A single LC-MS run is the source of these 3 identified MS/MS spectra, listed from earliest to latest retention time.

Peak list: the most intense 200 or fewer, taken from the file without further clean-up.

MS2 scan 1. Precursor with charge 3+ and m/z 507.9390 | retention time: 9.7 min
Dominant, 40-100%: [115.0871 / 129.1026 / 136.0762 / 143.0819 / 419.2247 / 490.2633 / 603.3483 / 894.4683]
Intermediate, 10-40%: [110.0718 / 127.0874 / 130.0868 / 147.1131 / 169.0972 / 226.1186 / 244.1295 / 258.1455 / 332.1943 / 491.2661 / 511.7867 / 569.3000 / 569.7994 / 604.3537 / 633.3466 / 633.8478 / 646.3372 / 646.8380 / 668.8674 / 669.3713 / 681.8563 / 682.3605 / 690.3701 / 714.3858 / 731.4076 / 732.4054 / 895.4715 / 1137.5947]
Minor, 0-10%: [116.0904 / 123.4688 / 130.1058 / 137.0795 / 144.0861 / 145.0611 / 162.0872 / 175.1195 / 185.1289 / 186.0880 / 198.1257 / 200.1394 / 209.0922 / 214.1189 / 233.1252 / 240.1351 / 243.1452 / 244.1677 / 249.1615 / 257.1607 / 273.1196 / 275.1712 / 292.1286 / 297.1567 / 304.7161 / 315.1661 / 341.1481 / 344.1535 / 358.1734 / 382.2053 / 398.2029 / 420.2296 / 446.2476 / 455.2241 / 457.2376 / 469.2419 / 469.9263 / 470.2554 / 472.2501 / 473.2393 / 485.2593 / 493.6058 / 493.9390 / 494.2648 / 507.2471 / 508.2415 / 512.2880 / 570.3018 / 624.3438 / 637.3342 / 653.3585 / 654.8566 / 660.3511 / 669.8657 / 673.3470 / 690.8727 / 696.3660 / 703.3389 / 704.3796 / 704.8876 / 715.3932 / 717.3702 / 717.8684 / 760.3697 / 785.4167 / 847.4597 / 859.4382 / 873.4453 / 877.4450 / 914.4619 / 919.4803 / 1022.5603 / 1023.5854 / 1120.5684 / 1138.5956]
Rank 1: AAAK[Carbamyl]DKYQLASGQK, 85%; or none of these, 15%
Calculated mass: 1520.7947 Da
Matched intensity: 77%
Bond coverage: 12 of 13
Peak labels:
m/z 147.1131: y1
m/z 275.1712: y2
m/z 332.1943: y3
m/z 419.2247: y4
m/z 490.2633: y5
m/z 603.3483: y6
m/z 731.4076: y7
m/z 894.4683: y8
m/z 1022.5603: y9
m/z 511.7867: y9 2+
m/z 1137.5947: y10
m/z 569.3000: y10 2+
m/z 654.8566: y11 2+
m/z 690.3701: y12 2+
m/z 143.0819: b2
m/z 214.1189: b3
m/z 129.1026: y1-H2O
m/z 130.0868: y1-NH3
m/z 257.1607: y2-H2O
m/z 258.1455: y2-NH3
m/z 315.1661: y3-NH3
m/z 472.2501: y5-H2O
m/z 473.2393: y5-NH3
m/z 714.3858: y7-NH3
m/z 877.4450: y8-NH3
m/z 1120.5684: y10-NH3
m/z 646.3372: y11-NH3 2+
m/z 681.8563: y12-NH3 2+
m/z 717.3702: y13-NH3 2+
m/z 115.0871: a2
m/z 145.0611: int SG
m/z 185.1289: int LA
m/z 186.0880: int GQ
m/z 243.1452: int AK[Carbamyl]
m/z 244.1295: int DK
m/z 273.1196: int SGQ
m/z 292.1286: int YQ
m/z 358.1734: int AK[Carbamyl]D
m/z 136.0762: imm Y
m/z 116.0904: a2 13C
m/z 130.1058: y1-H2O 13C
m/z 137.0795: imm Y 13C
m/z 144.0861: b2 13C
m/z 420.2296: y4 13C
m/z 491.2661: y5 13C
m/z 512.2880: y9 2+ 13C
m/z 569.7994: y10 2+ 13C
m/z 570.3018: y10 2+ 13C2
m/z 604.3537: y6 13C
m/z 646.8380: y11-NH3 2+ 13C
m/z 682.3605: y12-NH3 2+ 13C
m/z 690.8727: y12 2+ 13C
m/z 715.3932: y7-NH3 13C
m/z 717.8684: y13-NH3 2+ 13C
m/z 732.4054: y7 13C
m/z 895.4715: y8 13C
m/z 1138.5956: y10 13C

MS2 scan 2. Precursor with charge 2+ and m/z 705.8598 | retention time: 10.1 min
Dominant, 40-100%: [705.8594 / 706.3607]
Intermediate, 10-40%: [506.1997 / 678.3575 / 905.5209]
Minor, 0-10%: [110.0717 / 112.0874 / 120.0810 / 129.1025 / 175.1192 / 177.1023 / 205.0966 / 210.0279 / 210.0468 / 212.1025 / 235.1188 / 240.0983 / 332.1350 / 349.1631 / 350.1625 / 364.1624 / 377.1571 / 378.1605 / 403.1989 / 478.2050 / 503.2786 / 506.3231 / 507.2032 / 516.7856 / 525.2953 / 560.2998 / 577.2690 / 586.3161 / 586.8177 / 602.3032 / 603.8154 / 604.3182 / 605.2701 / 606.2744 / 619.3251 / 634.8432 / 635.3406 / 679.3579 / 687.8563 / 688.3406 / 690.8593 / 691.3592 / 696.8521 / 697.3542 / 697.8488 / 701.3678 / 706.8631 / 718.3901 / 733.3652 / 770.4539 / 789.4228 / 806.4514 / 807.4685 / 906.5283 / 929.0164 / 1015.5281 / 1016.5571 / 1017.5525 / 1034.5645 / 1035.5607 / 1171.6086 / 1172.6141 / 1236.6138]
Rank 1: [Formyl]-NPHEVKPAYATR, 90%
Calculated mass: 1409.7052 Da
Matched intensity: 89%
Bond coverage: 7 of 11
Peak labels:
m/z 175.1192: y1
m/z 678.3575: y6
m/z 806.4514: y7
m/z 905.5209: y8
m/z 1034.5645: y9
m/z 586.3161: y10 2+
m/z 634.8432: y11 2+
m/z 240.0983: b2
m/z 377.1571: b3
m/z 506.1997: b4
m/z 605.2701: b5
m/z 733.3652: b6
m/z 1236.6138: b11
m/z 789.4228: y7-NH3
m/z 1016.5571: y9-H2O
m/z 212.1025: a2
m/z 349.1631: a3
m/z 478.2050: a4
m/z 696.8521: precursor-H2O 2+
m/z 705.8594: precursor 2+
m/z 235.1188: int PH
m/z 364.1624: int PHE
m/z 403.1989: int PAYA
m/z 110.0717: imm H
m/z 112.0874: imm R-NH3
m/z 378.1605: b3 13C
m/z 507.2032: b4 13C
m/z 586.8177: y10 2+ 13C
m/z 606.2744: b5 13C
m/z 635.3406: y11 2+ 13C
m/z 679.3579: y6 13C
m/z 697.3542: precursor-H2O 2+ 13C
m/z 706.3607: precursor 2+ 13C
m/z 706.8631: precursor 2+ 13C2
m/z 906.5283: y8 13C
m/z 1017.5525: y9-H2O 13C
m/z 1035.5607: y9 13C

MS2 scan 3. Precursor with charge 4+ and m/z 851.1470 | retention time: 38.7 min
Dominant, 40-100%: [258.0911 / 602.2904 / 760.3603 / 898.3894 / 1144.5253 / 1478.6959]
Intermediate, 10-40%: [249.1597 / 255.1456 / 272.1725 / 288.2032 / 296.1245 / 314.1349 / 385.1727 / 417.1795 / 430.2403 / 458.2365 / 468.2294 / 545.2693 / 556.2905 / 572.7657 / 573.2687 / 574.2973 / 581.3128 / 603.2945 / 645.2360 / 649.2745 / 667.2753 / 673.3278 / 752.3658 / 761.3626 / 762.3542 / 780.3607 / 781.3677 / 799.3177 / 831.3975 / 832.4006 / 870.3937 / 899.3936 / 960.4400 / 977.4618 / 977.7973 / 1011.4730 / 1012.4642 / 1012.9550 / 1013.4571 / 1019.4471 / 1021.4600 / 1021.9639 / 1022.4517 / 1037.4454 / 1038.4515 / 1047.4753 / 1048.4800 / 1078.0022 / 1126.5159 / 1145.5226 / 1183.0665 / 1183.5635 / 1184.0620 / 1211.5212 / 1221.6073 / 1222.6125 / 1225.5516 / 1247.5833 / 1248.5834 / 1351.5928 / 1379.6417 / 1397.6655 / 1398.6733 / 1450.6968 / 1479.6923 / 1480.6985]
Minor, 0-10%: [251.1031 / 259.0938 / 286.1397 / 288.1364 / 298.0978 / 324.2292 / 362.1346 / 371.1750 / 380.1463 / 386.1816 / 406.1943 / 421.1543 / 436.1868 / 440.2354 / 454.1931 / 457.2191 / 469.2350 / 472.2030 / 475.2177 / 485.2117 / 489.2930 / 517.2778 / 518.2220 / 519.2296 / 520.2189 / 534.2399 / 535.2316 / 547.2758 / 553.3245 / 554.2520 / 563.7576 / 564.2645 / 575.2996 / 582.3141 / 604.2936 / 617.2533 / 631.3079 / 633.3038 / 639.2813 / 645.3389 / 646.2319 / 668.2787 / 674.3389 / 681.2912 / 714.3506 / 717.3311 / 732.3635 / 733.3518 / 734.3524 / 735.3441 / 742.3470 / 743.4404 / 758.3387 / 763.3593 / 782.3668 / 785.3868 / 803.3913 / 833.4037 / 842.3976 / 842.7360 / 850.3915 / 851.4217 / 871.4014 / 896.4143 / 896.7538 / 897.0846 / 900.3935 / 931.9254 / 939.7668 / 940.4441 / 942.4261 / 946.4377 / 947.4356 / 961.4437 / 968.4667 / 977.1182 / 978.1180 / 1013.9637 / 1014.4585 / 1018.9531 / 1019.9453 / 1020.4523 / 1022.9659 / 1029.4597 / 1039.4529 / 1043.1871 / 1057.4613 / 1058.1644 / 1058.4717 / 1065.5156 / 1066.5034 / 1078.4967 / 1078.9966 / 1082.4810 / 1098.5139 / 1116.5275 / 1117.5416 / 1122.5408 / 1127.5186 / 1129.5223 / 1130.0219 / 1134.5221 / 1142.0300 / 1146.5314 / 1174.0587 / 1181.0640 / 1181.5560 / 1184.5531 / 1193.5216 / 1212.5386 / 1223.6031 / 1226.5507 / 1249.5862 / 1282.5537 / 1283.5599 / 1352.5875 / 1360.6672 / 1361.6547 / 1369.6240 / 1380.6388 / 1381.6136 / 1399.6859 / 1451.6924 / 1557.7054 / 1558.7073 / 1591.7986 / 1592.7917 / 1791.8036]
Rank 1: MGVESYLPC[Carbamidomethyl]PLLPSYHC[Carbamidomethyl]PGVPSEASAGS[Formyl]GTPR, 85%; or none of these, 15%
Calculated mass: 3400.5526 Da
Matched intensity: 57%
Bond coverage: 20 of 31
Peak labels:
m/z 272.1725: y2
m/z 430.2403: y4
m/z 545.2693: y5
m/z 602.2904: y6
m/z 673.3278: y7
m/z 760.3603: y8
m/z 831.3975: y9
m/z 960.4400: y10
m/z 1047.4753: y11
m/z 1144.5253: y12
m/z 572.7657: y12 2+
m/z 1397.6655: y15
m/z 1557.7054: y16
m/z 1021.4600: y20 2+
m/z 1078.0022: y21 2+
m/z 1183.0665: y23 2+
m/z 842.3976: y24 3+
m/z 288.1364: b3
m/z 417.1795: b4
m/z 667.2753: b6
m/z 780.3607: b7
m/z 1037.4454: b9
m/z 1247.5833: b11
m/z 1360.6672: b12
m/z 1129.5223: b20 2+
m/z 255.1456: y2-NH3
m/z 742.3470: y8-H2O
m/z 942.4261: y10-H2O
m/z 1029.4597: y11-H2O
m/z 1126.5159: y12-H2O
m/z 563.7576: y12-H2O 2+
m/z 1174.0587: y23-H2O 2+
m/z 762.3542: b7-H2O
m/z 639.2813: a6
m/z 752.3658: a7
m/z 1134.5221: precursor 3+
m/z 251.1031: int SY
m/z 258.0911: int PC[Carbamidomethyl]
m/z 286.1397: int GVE
m/z 296.1245: int PSE-H2O
m/z 298.0978: int HC[Carbamidomethyl]
m/z 314.1349: int PSE
m/z 324.2292: int PLL
m/z 362.1346: int ESY-H2O
m/z 371.1750: int LPC[Carbamidomethyl]
m/z 380.1463: int ESY
m/z 385.1727: int PSEA
m/z 468.2294: int LPC[Carbamidomethyl]P
m/z 472.2030: int PSEAS
m/z 485.2117: int PSYH
m/z 534.2399: int YLPC[Carbamidomethyl]
m/z 581.3128: int PC[Carbamidomethyl]PLL
m/z 259.0938: int PC[Carbamidomethyl] 13C
m/z 469.2350: int LPC[Carbamidomethyl]P 13C
m/z 564.2645: y12-H2O 2+ 13C
m/z 573.2687: y12 2+ 13C
m/z 582.3141: int PC[Carbamidomethyl]PLL 13C
m/z 603.2945: y6 13C
m/z 604.2936: y6 13C2
m/z 668.2787: b6 13C
m/z 761.3626: y8 13C
m/z 763.3593: b7-H2O 13C
m/z 781.3677: b7 13C
m/z 782.3668: b7 13C2
m/z 832.4006: y9 13C
m/z 833.4037: y9 13C2
m/z 842.7360: y24 3+ 13C
m/z 961.4437: y10 13C
m/z 1021.9639: y20 2+ 13C
m/z 1038.4515: b9 13C
m/z 1039.4529: b9 13C2
m/z 1048.4800: y11 13C
m/z 1078.4967: y21 2+ 13C
m/z 1078.9966: y21 2+ 13C2
m/z 1127.5186: y12-H2O 13C
m/z 1130.0219: b20 2+ 13C
m/z 1145.5226: y12 13C
m/z 1146.5314: y12 13C2
m/z 1183.5635: y23 2+ 13C
m/z 1184.0620: y23 2+ 13C2
m/z 1248.5834: b11 13C
m/z 1249.5862: b11 13C2
m/z 1398.6733: y15 13C
m/z 1399.6859: y15 13C2
m/z 1558.7073: y16 13C

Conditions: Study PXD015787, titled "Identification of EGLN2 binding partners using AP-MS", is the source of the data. Sample origin: Homo sapiens. Sample details: material: cell lysate GST pull-down; extract: GST affinity purification, tryptic peptides. Digestion of the proteins employed trypsin. Instrument used: Q Exactive. Fragmentation used: HCD.